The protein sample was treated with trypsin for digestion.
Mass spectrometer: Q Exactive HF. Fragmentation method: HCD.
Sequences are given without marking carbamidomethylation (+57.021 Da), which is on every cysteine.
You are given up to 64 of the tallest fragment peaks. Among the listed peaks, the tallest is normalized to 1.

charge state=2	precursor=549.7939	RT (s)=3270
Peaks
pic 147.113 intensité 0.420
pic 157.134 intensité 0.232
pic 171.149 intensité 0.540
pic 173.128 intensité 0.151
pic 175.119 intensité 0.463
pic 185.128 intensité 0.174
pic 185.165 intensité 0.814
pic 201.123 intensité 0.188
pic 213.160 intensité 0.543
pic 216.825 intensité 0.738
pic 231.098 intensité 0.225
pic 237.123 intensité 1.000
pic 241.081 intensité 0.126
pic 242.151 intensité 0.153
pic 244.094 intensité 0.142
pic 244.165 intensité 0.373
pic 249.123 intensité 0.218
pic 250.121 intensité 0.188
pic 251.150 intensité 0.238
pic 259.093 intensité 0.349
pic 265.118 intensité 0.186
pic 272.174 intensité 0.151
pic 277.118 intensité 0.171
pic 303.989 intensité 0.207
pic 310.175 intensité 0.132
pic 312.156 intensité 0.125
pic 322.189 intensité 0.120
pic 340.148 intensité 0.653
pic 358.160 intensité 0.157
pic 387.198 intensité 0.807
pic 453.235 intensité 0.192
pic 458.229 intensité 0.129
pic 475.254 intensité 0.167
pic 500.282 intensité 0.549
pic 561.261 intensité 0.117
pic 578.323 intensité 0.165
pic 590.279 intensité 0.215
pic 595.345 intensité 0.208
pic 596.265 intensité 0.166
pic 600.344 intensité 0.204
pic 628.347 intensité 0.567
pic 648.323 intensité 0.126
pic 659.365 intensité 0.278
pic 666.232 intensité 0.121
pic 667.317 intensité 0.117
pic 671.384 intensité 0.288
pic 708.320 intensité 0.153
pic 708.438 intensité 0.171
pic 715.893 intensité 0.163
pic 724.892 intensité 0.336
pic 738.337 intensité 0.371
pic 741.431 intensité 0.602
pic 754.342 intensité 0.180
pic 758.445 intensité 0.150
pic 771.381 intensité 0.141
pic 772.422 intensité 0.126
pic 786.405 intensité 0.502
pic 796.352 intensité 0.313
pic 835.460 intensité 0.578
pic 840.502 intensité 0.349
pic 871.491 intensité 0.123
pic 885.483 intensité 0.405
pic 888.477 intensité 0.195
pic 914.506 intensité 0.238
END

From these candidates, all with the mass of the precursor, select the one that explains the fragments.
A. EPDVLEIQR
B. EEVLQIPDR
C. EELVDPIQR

Candidate B, EEVLQIPDR. Counting the matched b and y ions gives 1 for A, 8 for B and 4 for C.

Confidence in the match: 99%
Explained peaks:
175.119  y1
387.198  y3
500.282  y4
628.347  y5
741.431  y6
840.502  y7
259.093  b2
358.160  b3
241.081  b2-H2O
340.148  b3-H2O
453.235  b4-H2O
231.098  a2
Probable second peptide in the scan: VLVDAGSALPR, charge 2, m/z 549.32; its peaks: b2 213.160, y2 272.174, y6 600.344, y7 671.384, y8 786.405, y9 885.483